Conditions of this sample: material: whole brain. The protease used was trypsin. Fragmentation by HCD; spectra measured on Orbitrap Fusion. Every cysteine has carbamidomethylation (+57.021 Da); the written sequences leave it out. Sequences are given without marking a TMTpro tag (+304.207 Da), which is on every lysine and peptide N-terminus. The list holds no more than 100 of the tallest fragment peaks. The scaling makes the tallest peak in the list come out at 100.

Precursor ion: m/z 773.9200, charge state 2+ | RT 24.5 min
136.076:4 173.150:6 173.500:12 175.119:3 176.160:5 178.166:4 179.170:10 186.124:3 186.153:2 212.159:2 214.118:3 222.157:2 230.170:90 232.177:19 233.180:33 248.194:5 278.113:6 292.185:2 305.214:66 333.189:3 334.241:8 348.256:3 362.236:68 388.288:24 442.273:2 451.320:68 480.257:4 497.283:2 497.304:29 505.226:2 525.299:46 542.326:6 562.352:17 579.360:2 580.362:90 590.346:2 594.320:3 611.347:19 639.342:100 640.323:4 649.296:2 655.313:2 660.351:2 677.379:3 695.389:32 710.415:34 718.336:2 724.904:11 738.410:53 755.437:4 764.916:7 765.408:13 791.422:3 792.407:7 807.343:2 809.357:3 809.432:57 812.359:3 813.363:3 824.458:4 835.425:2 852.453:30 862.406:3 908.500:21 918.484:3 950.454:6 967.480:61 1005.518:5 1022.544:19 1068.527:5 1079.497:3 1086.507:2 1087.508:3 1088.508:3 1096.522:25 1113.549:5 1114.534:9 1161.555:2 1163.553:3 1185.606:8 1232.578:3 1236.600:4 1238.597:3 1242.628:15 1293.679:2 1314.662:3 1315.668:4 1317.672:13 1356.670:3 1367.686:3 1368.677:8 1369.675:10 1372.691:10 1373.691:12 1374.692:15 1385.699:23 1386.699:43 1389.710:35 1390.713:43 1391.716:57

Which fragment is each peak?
[(451.320, "y1 +K"), (580.362, "y2 +E"), (695.389, "y3 +D"), (809.432, "y4 +N"), (908.500, "y5 +V"), (1022.544, "y6 +N"), (1185.606, "y7 +Y"), (362.236, "b1 +G"), (525.299, "b2 +Y"), (639.342, "b3 +N"), (738.410, "b4 +V"), (852.453, "b5 +N"), (967.480, "b6 +D"), (1096.522, "b7 +E"), (562.352, "y2-H2O"), (677.379, "y3-H2O"), (791.422, "y4-H2O"), (792.407, "y4-NH3"), (1005.518, "y6-NH3"), (835.425, "b5-NH3"), (950.454, "b6-NH3"), (1079.497, "b7-NH3"), (334.241, "a1"), (497.304, "a2"), (611.347, "a3"), (710.415, "a4"), (824.458, "a5"), (1068.527, "a7"), (764.916, "parent-H2O++"), (765.408, "parent-NH3++"), (186.124, "internal NV-CO"), (214.118, "internal NV"), (278.113, "internal YN"), (136.076, "Imm-Y"), (305.214, "tag ion")]

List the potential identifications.
- GYNVNDEK | confident